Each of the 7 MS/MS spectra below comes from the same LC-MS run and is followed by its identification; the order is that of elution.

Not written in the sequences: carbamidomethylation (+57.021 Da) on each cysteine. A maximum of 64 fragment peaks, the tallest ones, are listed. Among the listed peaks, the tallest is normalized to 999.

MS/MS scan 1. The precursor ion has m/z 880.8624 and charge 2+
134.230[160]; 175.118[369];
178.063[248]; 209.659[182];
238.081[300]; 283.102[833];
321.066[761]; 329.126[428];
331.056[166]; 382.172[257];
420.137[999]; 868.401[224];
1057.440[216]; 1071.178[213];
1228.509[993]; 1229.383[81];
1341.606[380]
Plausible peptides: {"CCVLGNAAHCEQADR": "probable, 90%"}
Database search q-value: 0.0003
Assignments:
134.230[160] = n/a; 175.118[369] = y1;
178.063[248] = n/a; 209.659[182] = n/a;
238.081[300] = n/a; 283.102[833] = n/a;
321.066[761] = b2; 329.126[428] = n/a;
331.056[166] = n/a; 382.172[257] = n/a;
420.137[999] = b3; 868.401[224] = n/a;
1057.440[216] = y9; 1071.178[213] = n/a;
1228.509[993] = y11; 1229.383[81] = n/a;
1341.606[380] = y12

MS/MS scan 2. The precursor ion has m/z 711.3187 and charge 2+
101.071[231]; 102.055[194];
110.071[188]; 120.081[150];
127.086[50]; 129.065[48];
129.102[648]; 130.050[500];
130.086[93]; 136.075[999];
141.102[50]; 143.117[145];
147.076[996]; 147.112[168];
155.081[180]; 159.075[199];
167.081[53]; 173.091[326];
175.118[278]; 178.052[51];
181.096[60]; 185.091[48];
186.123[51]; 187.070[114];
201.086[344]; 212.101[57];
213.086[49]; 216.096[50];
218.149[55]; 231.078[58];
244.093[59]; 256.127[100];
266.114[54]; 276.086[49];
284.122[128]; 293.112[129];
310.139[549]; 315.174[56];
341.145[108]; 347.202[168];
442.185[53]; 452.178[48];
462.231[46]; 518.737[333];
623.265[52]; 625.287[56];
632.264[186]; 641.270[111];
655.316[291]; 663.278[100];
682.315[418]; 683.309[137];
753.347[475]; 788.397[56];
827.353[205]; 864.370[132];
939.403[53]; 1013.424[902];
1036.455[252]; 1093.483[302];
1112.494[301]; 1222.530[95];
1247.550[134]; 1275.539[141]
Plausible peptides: {"RGTPQDGDADVYQ": "confident, 99%"}
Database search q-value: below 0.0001
Assignments:
101.071[231] = Imm-Q; 102.055[194] = n/a;
110.071[188] = n/a; 120.081[150] = n/a;
127.086[50] = n/a; 129.065[48] = y1-H2O;
129.102[648] = n/a; 130.050[500] = y1-NH3;
130.086[93] = n/a; 136.075[999] = Imm-Y;
141.102[50] = n/a; 143.117[145] = n/a;
147.076[996] = y1; 147.112[168] = n/a;
155.081[180] = n/a; 159.075[199] = n/a;
167.081[53] = n/a; 173.091[326] = n/a;
175.118[278] = n/a; 178.052[51] = n/a;
181.096[60] = n/a; 185.091[48] = n/a;
186.123[51] = n/a; 187.070[114] = n/a;
201.086[344] = n/a; 212.101[57] = n/a;
213.086[49] = n/a; 216.096[50] = n/a;
218.149[55] = n/a; 231.078[58] = n/a;
244.093[59] = int(GDA); 256.127[100] = int(GTP);
266.114[54] = n/a; 276.086[49] = n/a;
284.122[128] = n/a; 293.112[129] = y2-NH3;
310.139[549] = y2; 315.174[56] = b3;
341.145[108] = int(PQD); 347.202[168] = n/a;
442.185[53] = n/a; 452.178[48] = n/a;
462.231[46] = n/a; 518.737[333] = n/a;
623.265[52] = n/a; 625.287[56] = n/a;
632.264[186] = n/a; 641.270[111] = n/a;
655.316[291] = b6; 663.278[100] = n/a;
682.315[418] = n/a; 683.309[137] = n/a;
753.347[475] = n/a; 788.397[56] = n/a;
827.353[205] = b8; 864.370[132] = n/a;
939.403[53] = n/a; 1013.424[902] = b10;
1036.455[252] = n/a; 1093.483[302] = n/a;
1112.494[301] = b11; 1222.530[95] = n/a;
1247.550[134] = n/a; 1275.539[141] = b12

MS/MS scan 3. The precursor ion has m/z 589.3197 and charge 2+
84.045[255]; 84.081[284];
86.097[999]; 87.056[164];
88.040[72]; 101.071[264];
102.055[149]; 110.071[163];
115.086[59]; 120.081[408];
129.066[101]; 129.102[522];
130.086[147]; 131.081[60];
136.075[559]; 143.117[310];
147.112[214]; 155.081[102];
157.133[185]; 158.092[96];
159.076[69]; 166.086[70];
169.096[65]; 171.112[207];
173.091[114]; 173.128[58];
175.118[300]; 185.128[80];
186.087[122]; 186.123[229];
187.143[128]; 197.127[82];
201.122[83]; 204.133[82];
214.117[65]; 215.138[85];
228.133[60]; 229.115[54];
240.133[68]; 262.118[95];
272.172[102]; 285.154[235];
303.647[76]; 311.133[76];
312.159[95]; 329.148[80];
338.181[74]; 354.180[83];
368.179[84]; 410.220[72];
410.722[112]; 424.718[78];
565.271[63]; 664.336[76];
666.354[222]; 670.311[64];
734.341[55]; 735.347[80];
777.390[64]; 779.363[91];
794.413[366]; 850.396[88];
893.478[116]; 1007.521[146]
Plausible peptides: {"VANVQSQLYR": "confident, 99%"}
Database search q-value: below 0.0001
Assignments:
84.045[255] = Imm-Q-NH3; 84.081[284] = n/a;
86.097[999] = Imm-L/I; 87.056[164] = Imm-N;
88.040[72] = n/a; 101.071[264] = Imm-Q;
102.055[149] = n/a; 110.071[163] = n/a;
115.086[59] = n/a; 120.081[408] = n/a;
129.066[101] = n/a; 129.102[522] = n/a;
130.086[147] = n/a; 131.081[60] = n/a;
136.075[559] = Imm-Y; 143.117[310] = a2;
147.112[214] = n/a; 155.081[102] = n/a;
157.133[185] = n/a; 158.092[96] = y1-NH3;
159.076[69] = n/a; 166.086[70] = n/a;
169.096[65] = n/a; 171.112[207] = b2;
173.091[114] = n/a; 173.128[58] = n/a;
175.118[300] = y1; 185.128[80] = n/a;
186.087[122] = n/a; 186.123[229] = n/a;
187.143[128] = n/a; 197.127[82] = n/a;
201.122[83] = n/a; 204.133[82] = n/a;
214.117[65] = n/a; 215.138[85] = n/a;
228.133[60] = n/a; 229.115[54] = n/a;
240.133[68] = n/a; 262.118[95] = n/a;
272.172[102] = n/a; 285.154[235] = b3;
303.647[76] = n/a; 311.133[76] = n/a;
312.159[95] = n/a; 329.148[80] = n/a;
338.181[74] = y2; 354.180[83] = n/a;
368.179[84] = n/a; 410.220[72] = n/a;
410.722[112] = n/a; 424.718[78] = n/a;
565.271[63] = n/a; 664.336[76] = n/a;
666.354[222] = y5; 670.311[64] = n/a;
734.341[55] = n/a; 735.347[80] = n/a;
777.390[64] = y6-NH3; 779.363[91] = n/a;
794.413[366] = y6; 850.396[88] = n/a;
893.478[116] = y7; 1007.521[146] = y8

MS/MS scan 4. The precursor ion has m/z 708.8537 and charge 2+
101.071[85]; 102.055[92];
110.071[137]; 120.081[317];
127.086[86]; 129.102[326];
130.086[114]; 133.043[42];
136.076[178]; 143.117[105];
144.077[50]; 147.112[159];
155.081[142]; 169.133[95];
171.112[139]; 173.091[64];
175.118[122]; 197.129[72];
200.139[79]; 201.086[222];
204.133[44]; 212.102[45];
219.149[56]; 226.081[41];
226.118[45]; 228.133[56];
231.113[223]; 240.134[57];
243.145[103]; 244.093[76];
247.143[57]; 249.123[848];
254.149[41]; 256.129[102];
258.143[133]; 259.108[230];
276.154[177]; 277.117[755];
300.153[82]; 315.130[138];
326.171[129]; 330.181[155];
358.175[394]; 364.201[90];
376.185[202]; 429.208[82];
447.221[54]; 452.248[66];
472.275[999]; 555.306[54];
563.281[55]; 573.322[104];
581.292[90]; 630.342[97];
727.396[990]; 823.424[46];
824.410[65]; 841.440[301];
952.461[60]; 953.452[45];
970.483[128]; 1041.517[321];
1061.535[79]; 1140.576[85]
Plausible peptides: {"EFVAENPGTPVEK": "confident, 99%"}
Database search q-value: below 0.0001
Assignments:
101.071[85] = n/a; 102.055[92] = a1;
110.071[137] = n/a; 120.081[317] = Imm-F;
127.086[86] = int(PG-CO); 129.102[326] = y1-H2O;
130.086[114] = y1-NH3; 133.043[42] = n/a;
136.076[178] = n/a; 143.117[105] = int(VA-CO);
144.077[50] = n/a; 147.112[159] = y1;
155.081[142] = int(PG); 169.133[95] = int(PV-CO);
171.112[139] = int(VA); 173.091[64] = int(AE-CO);
175.118[122] = n/a; 197.129[72] = int(PV);
200.139[79] = n/a; 201.086[222] = int(AE);
204.133[44] = n/a; 212.102[45] = int(NP);
219.149[56] = int(FV-CO); 226.081[41] = int(EN-H2O);
226.118[45] = n/a; 228.133[56] = n/a;
231.113[223] = n/a; 240.134[57] = n/a;
243.145[103] = n/a; 244.093[76] = int(EN);
247.143[57] = int(FV); 249.123[848] = a2;
254.149[41] = n/a; 256.129[102] = int(PGT);
258.143[133] = y2-H2O; 259.108[230] = b2-H2O;
276.154[177] = y2; 277.117[755] = b2;
300.153[82] = int(VAE); 315.130[138] = int(AEN);
326.171[129] = int(PVE); 330.181[155] = n/a;
358.175[394] = b3-H2O; 364.201[90] = y7²⁺;
376.185[202] = b3; 429.208[82] = b4-H2O;
447.221[54] = b4; 452.248[66] = int(PGTPV);
472.275[999] = y4; 555.306[54] = y5-H2O;
563.281[55] = n/a; 573.322[104] = y5;
581.292[90] = int(PGTPVE); 630.342[97] = y6;
727.396[990] = y7; 823.424[46] = y8-H2O;
824.410[65] = y8-NH3; 841.440[301] = y8;
952.461[60] = n/a; 953.452[45] = y9-NH3;
970.483[128] = y9; 1041.517[321] = y10;
1061.535[79] = n/a; 1140.576[85] = y11

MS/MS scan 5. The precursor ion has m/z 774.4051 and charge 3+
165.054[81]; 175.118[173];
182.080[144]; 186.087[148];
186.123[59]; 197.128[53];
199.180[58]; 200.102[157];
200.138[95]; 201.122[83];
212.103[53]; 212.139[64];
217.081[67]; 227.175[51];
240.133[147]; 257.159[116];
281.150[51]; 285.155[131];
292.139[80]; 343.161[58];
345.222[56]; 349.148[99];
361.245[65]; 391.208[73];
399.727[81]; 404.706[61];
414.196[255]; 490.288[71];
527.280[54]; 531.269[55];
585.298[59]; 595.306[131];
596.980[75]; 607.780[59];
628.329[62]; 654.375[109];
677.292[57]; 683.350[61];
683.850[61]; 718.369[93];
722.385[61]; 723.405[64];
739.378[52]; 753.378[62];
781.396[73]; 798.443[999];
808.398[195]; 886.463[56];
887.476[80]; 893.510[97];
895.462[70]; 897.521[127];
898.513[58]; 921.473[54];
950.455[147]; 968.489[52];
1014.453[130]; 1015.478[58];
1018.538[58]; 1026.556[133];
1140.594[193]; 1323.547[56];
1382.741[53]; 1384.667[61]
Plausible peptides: {"GTPGHVYNIGGKNEVPNLEVAR": "probable, 90%"}
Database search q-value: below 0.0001
Assignments:
165.054[81] = n/a; 175.118[173] = y1;
182.080[144] = n/a; 186.087[148] = n/a;
186.123[59] = n/a; 197.128[53] = n/a;
199.180[58] = n/a; 200.102[157] = n/a;
200.138[95] = n/a; 201.122[83] = n/a;
212.103[53] = n/a; 212.139[64] = n/a;
217.081[67] = n/a; 227.175[51] = n/a;
240.133[147] = n/a; 257.159[116] = n/a;
281.150[51] = n/a; 285.155[131] = int(NIG);
292.139[80] = int(PGH); 343.161[58] = int(NEV);
345.222[56] = y3; 349.148[99] = n/a;
361.245[65] = n/a; 391.208[73] = y7-NH3²⁺;
399.727[81] = y7²⁺; 404.706[61] = n/a;
414.196[255] = n/a; 490.288[71] = n/a;
527.280[54] = n/a; 531.269[55] = b6-H2O;
585.298[59] = n/a; 595.306[131] = n/a;
596.980[75] = n/a; 607.780[59] = n/a;
628.329[62] = n/a; 654.375[109] = n/a;
677.292[57] = n/a; 683.350[61] = y13-NH3²⁺;
683.850[61] = y13-NH3²⁺ iso1; 718.369[93] = n/a;
722.385[61] = n/a; 723.405[64] = n/a;
739.378[52] = n/a; 753.378[62] = b15-H2O²⁺;
781.396[73] = n/a; 798.443[999] = y7;
808.398[195] = n/a; 886.463[56] = n/a;
887.476[80] = n/a; 893.510[97] = n/a;
895.462[70] = n/a; 897.521[127] = y8;
898.513[58] = n/a; 921.473[54] = n/a;
950.455[147] = n/a; 968.489[52] = n/a;
1014.453[130] = n/a; 1015.478[58] = n/a;
1018.538[58] = n/a; 1026.556[133] = y9;
1140.594[193] = y10; 1323.547[56] = n/a;
1382.741[53] = y13; 1384.667[61] = n/a

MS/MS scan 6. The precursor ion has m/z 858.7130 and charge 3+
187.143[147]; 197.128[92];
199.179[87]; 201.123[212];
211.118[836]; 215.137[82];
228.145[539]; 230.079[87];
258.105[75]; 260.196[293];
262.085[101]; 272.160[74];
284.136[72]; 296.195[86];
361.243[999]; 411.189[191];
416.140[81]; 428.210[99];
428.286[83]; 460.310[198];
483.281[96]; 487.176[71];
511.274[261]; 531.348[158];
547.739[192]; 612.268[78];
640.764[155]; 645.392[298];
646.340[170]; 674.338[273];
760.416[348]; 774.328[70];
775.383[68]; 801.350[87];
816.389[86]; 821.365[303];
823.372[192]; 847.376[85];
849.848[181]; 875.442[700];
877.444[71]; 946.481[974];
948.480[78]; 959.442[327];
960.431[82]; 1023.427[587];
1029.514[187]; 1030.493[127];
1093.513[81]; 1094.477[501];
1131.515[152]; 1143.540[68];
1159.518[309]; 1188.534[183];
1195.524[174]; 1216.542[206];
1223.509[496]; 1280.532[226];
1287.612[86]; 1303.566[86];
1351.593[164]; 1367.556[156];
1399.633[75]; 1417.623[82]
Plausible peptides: {"ARPWYM[Oxidation]SDAEGSNM[Oxidation]ADDNAVTLK": "confident, 99%"}
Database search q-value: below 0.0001
Assignments:
187.143[147] = int(TL-CO); 197.128[92] = int(TL-H2O);
199.179[87] = n/a; 201.123[212] = int(VT);
211.118[836] = b2-NH3; 215.137[82] = int(TL);
228.145[539] = b2; 230.079[87] = n/a;
258.105[75] = int(AEG); 260.196[293] = y2;
262.085[101] = int(NM[Oxidation]); 272.160[74] = int(AVT);
284.136[72] = int(PW); 296.195[86] = n/a;
361.243[999] = y3; 411.189[191] = b6²⁺;
416.140[81] = int(ADDN); 428.210[99] = n/a;
428.286[83] = n/a; 460.310[198] = y4;
483.281[96] = a4; 487.176[71] = n/a;
511.274[261] = b4; 531.348[158] = y5;
547.739[192] = b9²⁺; 612.268[78] = n/a;
640.764[155] = b11²⁺; 645.392[298] = y6;
646.340[170] = a5; 674.338[273] = b5;
760.416[348] = y7; 774.328[70] = n/a;
775.383[68] = n/a; 801.350[87] = n/a;
816.389[86] = n/a; 821.365[303] = b6;
823.372[192] = n/a; 847.376[85] = n/a;
849.848[181] = n/a; 875.442[700] = y8;
877.444[71] = n/a; 946.481[974] = y9;
948.480[78] = n/a; 959.442[327] = n/a;
960.431[82] = n/a; 1023.427[587] = b8;
1029.514[187] = y10-CH4SO; 1030.493[127] = n/a;
1093.513[81] = y10; 1094.477[501] = b9;
1131.515[152] = n/a; 1143.540[68] = n/a;
1159.518[309] = b10-CH4SO; 1188.534[183] = n/a;
1195.524[174] = n/a; 1216.542[206] = n/a;
1223.509[496] = b10; 1280.532[226] = b11;
1287.612[86] = y13-CH4SO; 1303.566[86] = b12-CH4SO;
1351.593[164] = y13; 1367.556[156] = b12;
1399.633[75] = n/a; 1417.623[82] = n/a

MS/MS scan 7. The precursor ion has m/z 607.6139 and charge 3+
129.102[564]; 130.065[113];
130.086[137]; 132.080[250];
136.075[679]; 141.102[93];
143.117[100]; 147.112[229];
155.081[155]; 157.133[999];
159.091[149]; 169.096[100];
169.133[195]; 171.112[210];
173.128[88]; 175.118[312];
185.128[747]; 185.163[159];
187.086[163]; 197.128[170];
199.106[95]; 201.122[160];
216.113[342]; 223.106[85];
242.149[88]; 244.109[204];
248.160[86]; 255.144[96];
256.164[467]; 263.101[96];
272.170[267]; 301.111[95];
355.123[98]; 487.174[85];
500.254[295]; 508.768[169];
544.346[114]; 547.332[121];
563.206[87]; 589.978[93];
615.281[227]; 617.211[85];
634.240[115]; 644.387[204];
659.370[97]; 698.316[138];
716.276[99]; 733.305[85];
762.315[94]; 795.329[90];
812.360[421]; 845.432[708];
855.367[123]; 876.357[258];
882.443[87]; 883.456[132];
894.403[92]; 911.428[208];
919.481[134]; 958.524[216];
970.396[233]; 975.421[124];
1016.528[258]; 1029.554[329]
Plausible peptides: {"FDDNAAVIVNM[Oxidation]DNNPR": "confident, 99%"}
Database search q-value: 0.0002
Assignments:
129.102[564] = n/a; 130.065[113] = n/a;
130.086[137] = n/a; 132.080[250] = n/a;
136.075[679] = n/a; 141.102[93] = n/a;
143.117[100] = n/a; 147.112[229] = n/a;
155.081[155] = n/a; 157.133[999] = n/a;
159.091[149] = n/a; 169.096[100] = n/a;
169.133[195] = n/a; 171.112[210] = n/a;
173.128[88] = n/a; 175.118[312] = y1;
185.128[747] = n/a; 185.163[159] = n/a;
187.086[163] = n/a; 197.128[170] = n/a;
199.106[95] = n/a; 201.122[160] = n/a;
216.113[342] = n/a; 223.106[85] = n/a;
242.149[88] = n/a; 244.109[204] = n/a;
248.160[86] = n/a; 255.144[96] = y2-NH3;
256.164[467] = n/a; 263.101[96] = b2;
272.170[267] = y2; 301.111[95] = n/a;
355.123[98] = n/a; 487.174[85] = n/a;
500.254[295] = y4; 508.768[169] = n/a;
544.346[114] = n/a; 547.332[121] = n/a;
563.206[87] = b5; 589.978[93] = n/a;
615.281[227] = y5; 617.211[85] = b6-NH3;
634.240[115] = b6; 644.387[204] = n/a;
659.370[97] = n/a; 698.316[138] = y6-CH4SO;
716.276[99] = n/a; 733.305[85] = b7;
762.315[94] = y6; 795.329[90] = n/a;
812.360[421] = y7-CH4SO; 845.432[708] = n/a;
855.367[123] = n/a; 876.357[258] = y7;
882.443[87] = n/a; 883.456[132] = n/a;
894.403[92] = n/a; 911.428[208] = y8-CH4SO;
919.481[134] = n/a; 958.524[216] = n/a;
970.396[233] = n/a; 975.421[124] = y8;
1016.528[258] = n/a; 1029.554[329] = n/a

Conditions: In terms of species, the sample is from Phaeodactylum tricornutum. The sample: material: cells. Protease for the digest: trypsin. Instrument for these spectra: Q Exactive Plus.